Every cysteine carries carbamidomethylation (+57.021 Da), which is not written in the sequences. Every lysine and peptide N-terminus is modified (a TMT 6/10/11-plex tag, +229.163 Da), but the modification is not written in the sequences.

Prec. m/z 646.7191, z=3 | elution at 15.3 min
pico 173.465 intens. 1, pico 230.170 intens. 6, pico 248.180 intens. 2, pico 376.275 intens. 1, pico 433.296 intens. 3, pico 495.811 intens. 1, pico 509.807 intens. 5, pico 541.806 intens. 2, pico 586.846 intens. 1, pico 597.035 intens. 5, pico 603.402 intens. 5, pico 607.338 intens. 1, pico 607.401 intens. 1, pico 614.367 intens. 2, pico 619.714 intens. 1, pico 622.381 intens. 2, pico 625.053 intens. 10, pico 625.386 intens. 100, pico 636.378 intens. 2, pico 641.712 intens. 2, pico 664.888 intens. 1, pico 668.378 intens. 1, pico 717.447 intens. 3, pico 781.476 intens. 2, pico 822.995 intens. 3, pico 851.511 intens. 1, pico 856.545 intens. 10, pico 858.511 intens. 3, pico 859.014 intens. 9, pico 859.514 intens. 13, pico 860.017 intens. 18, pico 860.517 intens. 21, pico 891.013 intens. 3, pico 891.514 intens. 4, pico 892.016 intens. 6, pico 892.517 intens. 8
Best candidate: M(ox)QGYKPGVGIGK, probability 0.90
Modifications: oxidation on M1; Mass error: -1.1 ppm; Matched intensity: 52%; Bonds covered: 7 of 11; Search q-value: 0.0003; Protein: Metallo-beta-lactamase domain-containing protein (CTHT_0049470, G0SBA0); Location: 189-200; Protein's organism: Chaetomium thermophilum; Measured neutral mass: 1937.135 Da
Assigned peaks: whole tag = 230.170, y1+ = 376.275, y2+ = 433.296, b5++ = 541.806, y4+ = 603.402, y8++ = 607.401, p-CH4SO+++ = 625.386, b8++ = 668.378, y10++ = 717.447, y11++ = 781.476, y7+ = 856.545

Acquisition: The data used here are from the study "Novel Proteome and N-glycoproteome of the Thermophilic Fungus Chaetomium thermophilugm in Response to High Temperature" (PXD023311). Source organism: Thermochaetoides thermophila. Experimental condition: strain: CGMCC 3.17990; material: mycelium; medium: CCM medium; time: 3 days growth; temperature: 30, 50 and 55 °C mixed in one TMT set; fraction: 8. The proteins were cleaved with trypsin. Spectra from Q Exactive Plus, fragmentation method HCD.